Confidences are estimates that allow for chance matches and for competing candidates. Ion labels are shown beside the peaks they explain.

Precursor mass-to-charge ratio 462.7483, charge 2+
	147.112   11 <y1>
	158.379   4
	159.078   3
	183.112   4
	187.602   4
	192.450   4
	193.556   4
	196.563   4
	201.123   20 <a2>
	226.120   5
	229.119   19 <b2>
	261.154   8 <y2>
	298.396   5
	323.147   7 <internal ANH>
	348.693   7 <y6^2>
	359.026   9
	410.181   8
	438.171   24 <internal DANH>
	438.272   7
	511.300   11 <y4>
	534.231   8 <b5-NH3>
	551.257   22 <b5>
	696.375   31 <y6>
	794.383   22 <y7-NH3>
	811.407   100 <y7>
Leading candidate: IDANHLNK [confident, 99%]
Modifications: none | Formula: C39H65N13O13 | Matched intensity: 83% | Bonds covered: 6 of 7 | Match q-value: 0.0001 | Protein: Heterogeneous nuclear ribonucleoprotein M (HNRNPM, P52272) | Location: 315-322 | Species: Homo sapiens | Observed mass: 923.482 Da | Residues whose order the peaks leave open: A3-N4

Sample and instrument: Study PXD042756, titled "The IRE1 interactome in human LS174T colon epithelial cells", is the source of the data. The sample comes from Homo sapiens. Conditions of this sample: strain: LS174T; material: colon epithelial cell line. Digestion: trypsin. Instrument = Q Exactive. Where isotope peaks gave a fragment's charge, it was converted to its singly charged m/z.